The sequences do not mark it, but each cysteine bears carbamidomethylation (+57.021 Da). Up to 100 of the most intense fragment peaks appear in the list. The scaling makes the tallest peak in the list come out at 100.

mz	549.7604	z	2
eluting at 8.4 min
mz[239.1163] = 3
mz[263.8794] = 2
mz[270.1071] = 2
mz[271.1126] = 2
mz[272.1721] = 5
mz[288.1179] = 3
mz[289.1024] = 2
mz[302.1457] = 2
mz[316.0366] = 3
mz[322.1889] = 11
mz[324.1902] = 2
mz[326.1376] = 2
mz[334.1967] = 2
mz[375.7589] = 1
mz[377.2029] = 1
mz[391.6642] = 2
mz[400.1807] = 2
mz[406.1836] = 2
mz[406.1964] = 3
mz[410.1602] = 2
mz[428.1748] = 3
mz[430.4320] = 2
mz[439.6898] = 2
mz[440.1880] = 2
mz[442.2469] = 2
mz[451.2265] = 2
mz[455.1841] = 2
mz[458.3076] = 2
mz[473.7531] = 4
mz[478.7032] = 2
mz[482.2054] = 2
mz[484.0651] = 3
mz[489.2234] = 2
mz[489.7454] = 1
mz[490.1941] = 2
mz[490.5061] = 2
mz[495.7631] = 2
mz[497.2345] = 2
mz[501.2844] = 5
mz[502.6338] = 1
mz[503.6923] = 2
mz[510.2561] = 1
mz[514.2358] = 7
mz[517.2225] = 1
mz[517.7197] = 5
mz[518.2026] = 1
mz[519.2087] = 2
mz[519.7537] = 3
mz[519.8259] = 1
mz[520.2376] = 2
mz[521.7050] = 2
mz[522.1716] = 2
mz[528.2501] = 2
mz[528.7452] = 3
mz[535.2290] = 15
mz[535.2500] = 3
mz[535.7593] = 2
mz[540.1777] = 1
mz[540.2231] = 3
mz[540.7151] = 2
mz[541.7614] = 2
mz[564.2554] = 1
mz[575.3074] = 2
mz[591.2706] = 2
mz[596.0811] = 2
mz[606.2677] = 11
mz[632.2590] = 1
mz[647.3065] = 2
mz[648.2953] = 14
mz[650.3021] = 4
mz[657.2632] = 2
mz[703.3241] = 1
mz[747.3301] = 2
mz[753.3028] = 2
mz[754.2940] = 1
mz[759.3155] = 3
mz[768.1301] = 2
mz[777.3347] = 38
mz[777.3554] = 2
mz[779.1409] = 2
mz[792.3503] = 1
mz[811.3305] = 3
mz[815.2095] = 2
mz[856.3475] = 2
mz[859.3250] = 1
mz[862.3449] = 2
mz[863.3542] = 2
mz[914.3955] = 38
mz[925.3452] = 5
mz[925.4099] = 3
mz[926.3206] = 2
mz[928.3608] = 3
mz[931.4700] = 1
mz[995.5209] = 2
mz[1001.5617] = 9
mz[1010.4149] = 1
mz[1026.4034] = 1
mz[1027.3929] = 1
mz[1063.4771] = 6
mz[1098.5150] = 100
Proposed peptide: AIHEGASEER, confident, 99%
Modifications: none; Chemical formula: C44H71N15O18; Calculated mass: 1097.5102 Da; Precursor error: -3.6 ppm; Intensity explained: 50%; Cleavages seen: 6 of 9; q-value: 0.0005; From protein: DUF1178 domain-containing protein (CCNA_00870, A0A0H3C6Q1); Species: Caulobacter vibrioides; Neutral mass: 1097.506 Da
What each peak is: {"520.2376": "y4", "591.2706": "y5", "648.2953": "y6", "777.3347": "y7", "914.3955": "y8", "514.2358": "y9(2+)", "322.1889": "b3", "451.2265": "b4", "759.3155": "y7-18", "777.3554": "b8-18", "1098.5150": "prec", "270.1071": "internal ASE-18", "288.1179": "internal ASE"}

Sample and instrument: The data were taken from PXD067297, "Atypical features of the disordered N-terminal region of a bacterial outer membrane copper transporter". Sample origin: Caulobacter vibrioides NA1000. Sample details: strain: NA1000; medium: PYE. Digested with trypsin. The spectra were recorded on timsTOF Pro.